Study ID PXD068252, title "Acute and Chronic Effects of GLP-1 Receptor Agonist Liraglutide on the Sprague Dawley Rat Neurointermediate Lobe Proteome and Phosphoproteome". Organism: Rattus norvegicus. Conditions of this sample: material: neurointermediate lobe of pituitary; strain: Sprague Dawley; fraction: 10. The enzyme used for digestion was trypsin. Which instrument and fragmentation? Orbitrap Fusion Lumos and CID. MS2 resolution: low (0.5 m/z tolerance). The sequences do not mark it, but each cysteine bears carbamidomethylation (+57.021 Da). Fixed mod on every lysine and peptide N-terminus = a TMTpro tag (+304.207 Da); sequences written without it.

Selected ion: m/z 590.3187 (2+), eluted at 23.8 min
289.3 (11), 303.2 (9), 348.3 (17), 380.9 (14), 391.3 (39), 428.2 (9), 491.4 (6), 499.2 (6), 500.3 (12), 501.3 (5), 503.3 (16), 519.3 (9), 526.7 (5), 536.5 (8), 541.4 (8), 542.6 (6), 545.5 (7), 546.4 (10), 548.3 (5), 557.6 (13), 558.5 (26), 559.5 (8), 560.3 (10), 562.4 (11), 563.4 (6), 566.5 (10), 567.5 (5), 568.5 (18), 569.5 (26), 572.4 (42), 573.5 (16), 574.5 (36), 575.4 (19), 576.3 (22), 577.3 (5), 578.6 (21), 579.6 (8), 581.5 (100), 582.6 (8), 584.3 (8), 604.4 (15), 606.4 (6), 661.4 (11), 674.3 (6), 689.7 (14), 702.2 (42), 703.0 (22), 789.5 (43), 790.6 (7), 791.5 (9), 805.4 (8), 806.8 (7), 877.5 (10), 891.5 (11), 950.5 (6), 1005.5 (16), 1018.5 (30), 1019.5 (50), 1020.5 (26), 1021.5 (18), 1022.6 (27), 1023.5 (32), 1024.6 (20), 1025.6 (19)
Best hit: ALSDAEGGR
Reliability: low
Runners-up: ADDNATIR [very low]
Peak labels under the best match: 289.3 y3 | 348.3 a1 | 548.3 a3 | 558.5 b3-18 | 559.5 b3-18 iso1 | 576.3 b3 | 577.3 b3 iso1 | 581.5 p-18^2+ | 604.4 y6 | 891.5 b6 | 1005.5 b8